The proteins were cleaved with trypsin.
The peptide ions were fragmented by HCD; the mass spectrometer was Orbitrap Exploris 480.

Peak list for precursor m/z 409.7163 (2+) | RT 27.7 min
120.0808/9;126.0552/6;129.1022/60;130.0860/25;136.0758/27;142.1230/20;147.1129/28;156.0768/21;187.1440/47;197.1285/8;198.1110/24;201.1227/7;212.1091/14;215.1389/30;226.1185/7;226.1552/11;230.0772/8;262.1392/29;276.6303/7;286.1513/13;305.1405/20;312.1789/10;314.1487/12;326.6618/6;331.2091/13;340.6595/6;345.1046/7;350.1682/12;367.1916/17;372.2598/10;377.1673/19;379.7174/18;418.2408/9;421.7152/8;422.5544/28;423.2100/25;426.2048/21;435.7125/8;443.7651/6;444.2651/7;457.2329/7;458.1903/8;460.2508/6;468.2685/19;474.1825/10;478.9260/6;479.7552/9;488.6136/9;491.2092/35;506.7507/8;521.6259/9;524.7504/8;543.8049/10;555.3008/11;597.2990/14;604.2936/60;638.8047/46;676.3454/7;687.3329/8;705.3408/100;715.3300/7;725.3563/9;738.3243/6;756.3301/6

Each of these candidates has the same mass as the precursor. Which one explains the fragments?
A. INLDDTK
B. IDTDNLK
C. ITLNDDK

Result: C, ITLNDDK. b and y ions with a match: 2 for A, 2 for B and 7 for C.

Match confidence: 99%
Fragment ions:
mz,ion
705.3408,y_6
129.1022,y_1-H2O
604.2936,y_5
187.1440,a_2
491.2092,y_4
215.1389,b_2
262.1392,y_2
147.1129,y_1
130.0860,y_1-NH3
377.1673,y_3
474.1825,y_4-NH3
687.3329,y_6-H2O
197.1285,b_2-H2O
458.1903,LNDD internal
345.1046,NDD internal